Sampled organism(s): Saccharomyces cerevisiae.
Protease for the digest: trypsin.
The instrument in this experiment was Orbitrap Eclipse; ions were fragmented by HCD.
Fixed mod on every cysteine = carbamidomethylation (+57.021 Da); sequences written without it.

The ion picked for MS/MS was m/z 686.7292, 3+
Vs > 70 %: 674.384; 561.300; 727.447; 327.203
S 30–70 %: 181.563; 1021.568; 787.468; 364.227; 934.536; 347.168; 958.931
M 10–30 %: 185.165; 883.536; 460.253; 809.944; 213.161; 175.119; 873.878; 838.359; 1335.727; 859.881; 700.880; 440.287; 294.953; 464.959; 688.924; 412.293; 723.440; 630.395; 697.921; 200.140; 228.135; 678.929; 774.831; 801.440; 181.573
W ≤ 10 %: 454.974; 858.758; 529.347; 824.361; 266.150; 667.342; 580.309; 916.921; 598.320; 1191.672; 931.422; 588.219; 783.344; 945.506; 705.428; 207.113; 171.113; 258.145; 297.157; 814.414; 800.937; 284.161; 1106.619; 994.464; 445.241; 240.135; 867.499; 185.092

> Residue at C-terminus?
That is arginine (R).

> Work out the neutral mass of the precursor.
Subtract 1.00728 from the m/z and multiply the result by 3: 2057.166 Da.

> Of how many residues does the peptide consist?
A total of 19 residues.

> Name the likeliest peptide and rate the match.
VLNLPSVGSK[Acetyl]SFLITIGDR - very high, 99%

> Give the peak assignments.
171.113: internal IG
175.119: y1
185.092: internal PS
185.165: a2
200.140: internal LN-CO
213.161: b2
228.135: internal LN
240.135: internal SK[Acetyl]-H2O
258.145: internal SK[Acetyl]
266.150: internal PSV-H2O
284.161: internal PSV
327.203: b3
347.168: y3
412.293: a4
440.287: b4
460.253: y4
561.300: y5
598.320: internal PSVGSK[Acetyl]
674.384: y6
705.428: b7-H2O
723.440: b7
787.468: y7
800.937: y15-H2O 2+
801.440: y15-H2O 2+ 13C
809.944: y15 2+
867.499: b9
934.536: y8
1021.568: y9
1106.619: b11-H2O
1191.672: y10
1335.727: y12

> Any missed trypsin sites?
It has none.

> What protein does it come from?
Phosphoribosylformylglycinamidine synthase (ADE6, P38972), residues 681 to 699.

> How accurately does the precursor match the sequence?
The error is +6.6 ppm, given a calculated m/z of 686.7246.